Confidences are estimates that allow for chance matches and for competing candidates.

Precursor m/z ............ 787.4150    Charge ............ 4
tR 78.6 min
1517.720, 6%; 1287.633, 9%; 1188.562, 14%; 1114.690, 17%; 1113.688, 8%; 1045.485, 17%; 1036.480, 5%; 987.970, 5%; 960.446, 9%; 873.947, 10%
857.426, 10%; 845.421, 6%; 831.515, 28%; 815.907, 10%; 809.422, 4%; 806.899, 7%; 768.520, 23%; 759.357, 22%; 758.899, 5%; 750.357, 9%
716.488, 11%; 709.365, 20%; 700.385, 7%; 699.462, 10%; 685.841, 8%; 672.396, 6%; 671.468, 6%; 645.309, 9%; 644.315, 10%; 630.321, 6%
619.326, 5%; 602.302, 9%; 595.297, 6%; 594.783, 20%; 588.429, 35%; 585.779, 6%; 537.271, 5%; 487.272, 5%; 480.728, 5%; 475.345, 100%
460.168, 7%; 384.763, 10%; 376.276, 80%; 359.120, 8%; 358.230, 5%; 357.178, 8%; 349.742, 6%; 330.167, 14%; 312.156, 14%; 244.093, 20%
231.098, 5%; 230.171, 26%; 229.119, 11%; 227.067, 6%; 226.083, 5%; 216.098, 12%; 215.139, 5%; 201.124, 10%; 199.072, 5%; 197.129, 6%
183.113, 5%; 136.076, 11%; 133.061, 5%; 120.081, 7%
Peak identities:
183.11: int(VT-H2O)
197.13: int(LT-H2O)
201.12: int(VT)
215.14: int(LT)
216.10: int(TN)
226.08: int(NE-H2O)
229.12: int(DL)
230.17: tag ion
231.10: int(TE)
244.09: int(NE)
312.16: int(VTE-H2O)
330.17: int(VTE)
357.18: int(LDQ)
359.12: int(NED)
376.28: y1
460.17: int(TNED)
475.35: y2
480.73: b6 2+
537.27: b7 2+
585.78: b8-H2O 2+
588.43: y3
594.78: b8 2+
644.32: b9 2+
685.84: b10-H2O 2+
699.46: y4-NH3
716.49: y4
750.36: b11-H2O 2+
759.36: b11 2+
806.90: b12-H2O 2+
815.91: b12 2+
831.52: y5
845.42: b5
857.43: b13-H2O 2+
960.45: b6
987.97: b15 2+
1036.48: b16-H2O 2+
1045.49: b16 2+
1188.56: b8
1287.63: b9
1517.72: b11
Top candidate: QEDK[+229.1629]DDLDVTELTNEDLLDQLVK[+229.1629] (confidence 95%) or QDEK[+229.1629]DDLDVTELTNEDLLDQLVK[+229.1629] (confidence 5%)
Modified residues: a TMT 6/10/11-plex tag on K4 and a TMT 6/10/11-plex tag on K23
Elemental formula: C129[13C]8H226N30[15N]2O51
Calculated monoisotopic mass: 3145.6284 Da
Precursor mass error: +0.8 ppm
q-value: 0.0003
Source protein: Lamina-associated polypeptide 2, isoform alpha (TMPO, P42166)
Residues whose order the peaks leave open: Q1-D5, T10-E11, T13-E15

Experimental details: In terms of species, the sample is from Homo sapiens. Sample conditions: strain: HEK293; material: cell lysate; treatment: anti-myc co-immunoprecipitation (PMP22 bait); extract: anti-myc immunoprecipitate; method: TMT 6-plex, MudPIT LC-MS/MS. The digest was prepared with trypsin. Method used for fragmentation: HCD.